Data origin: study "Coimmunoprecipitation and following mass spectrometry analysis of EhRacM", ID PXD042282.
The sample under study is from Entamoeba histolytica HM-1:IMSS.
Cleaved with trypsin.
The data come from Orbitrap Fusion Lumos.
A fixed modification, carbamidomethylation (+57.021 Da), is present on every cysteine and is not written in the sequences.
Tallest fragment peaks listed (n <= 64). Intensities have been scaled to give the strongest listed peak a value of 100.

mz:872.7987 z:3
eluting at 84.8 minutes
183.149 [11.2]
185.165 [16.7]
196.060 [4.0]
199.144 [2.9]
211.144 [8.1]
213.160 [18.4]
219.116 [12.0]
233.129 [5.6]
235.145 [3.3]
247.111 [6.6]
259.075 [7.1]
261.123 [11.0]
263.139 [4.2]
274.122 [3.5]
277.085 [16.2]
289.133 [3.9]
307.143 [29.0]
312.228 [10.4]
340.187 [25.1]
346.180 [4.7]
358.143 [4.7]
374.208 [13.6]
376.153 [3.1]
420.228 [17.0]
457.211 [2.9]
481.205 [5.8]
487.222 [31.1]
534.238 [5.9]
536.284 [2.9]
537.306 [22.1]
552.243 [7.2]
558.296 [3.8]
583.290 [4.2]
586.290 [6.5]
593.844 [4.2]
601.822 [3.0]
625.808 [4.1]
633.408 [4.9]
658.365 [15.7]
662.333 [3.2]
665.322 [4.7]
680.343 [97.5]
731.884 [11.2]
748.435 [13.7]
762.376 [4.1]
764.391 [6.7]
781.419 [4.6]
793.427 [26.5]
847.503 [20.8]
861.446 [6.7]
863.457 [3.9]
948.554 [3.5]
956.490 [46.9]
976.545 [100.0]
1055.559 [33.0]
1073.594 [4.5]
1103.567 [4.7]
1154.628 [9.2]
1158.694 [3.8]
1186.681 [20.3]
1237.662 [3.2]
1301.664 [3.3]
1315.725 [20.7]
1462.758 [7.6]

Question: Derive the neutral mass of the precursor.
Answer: 2615.374 Da, from (m/z − 1.00728) × 3.

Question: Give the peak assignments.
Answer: 183.149 -> internal PL-CO, 185.165 -> a2+, 199.144 -> internal VV, 211.144 -> internal PL, 213.160 -> b2+, 219.116 -> internal M[+15.9949]V-CO, 233.129 -> internal PY-CO, 235.145 -> internal VY-CO, 247.111 -> internal M[+15.9949]V, 259.075 -> internal EM[+15.9949]-H2O, 261.123 -> internal PY, 263.139 -> internal VY, 274.122 -> internal LC, 277.085 -> internal EM[+15.9949], 289.133 -> y2-H2O+, 307.143 -> y2+, 312.228 -> b3+, 340.187 -> internal EPL, 346.180 -> internal M[+15.9949]VV, 358.143 -> internal EM[+15.9949]V-H2O, 374.208 -> internal YLP, 376.153 -> internal EM[+15.9949]V, 420.228 -> y3+, 481.205 -> internal HDVE, 487.222 -> internal PLEM[+15.9949], 534.238 -> internal PYLC, 537.306 -> b10++, 583.290 -> y4+, 586.290 -> internal PLEM[+15.9949]V, 593.844 -> b11++, 633.408 -> b6+, 658.365 -> b12++, 680.343 -> y5+, 731.884 -> b13++, 748.435 -> b7+, 781.419 -> b14++, 793.427 -> y6+, 847.503 -> b8+, 948.554 -> a9+, 956.490 -> y7+, 976.545 -> b9+, 1055.559 -> y8+, 1073.594 -> b10+, 1154.628 -> y9+, 1158.694 -> a11+, 1186.681 -> b11+, 1237.662 -> y10-CH4SO+, 1301.664 -> y10+, 1315.725 -> b12+, 1462.758 -> b13+

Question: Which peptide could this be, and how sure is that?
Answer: LVVIAHDVEPLEM[+15.9949]VVYLPYLCK
Confidence: 99%

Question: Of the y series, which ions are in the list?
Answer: y2, y3, y4, y5, y6, y7, y8, y9 and y10.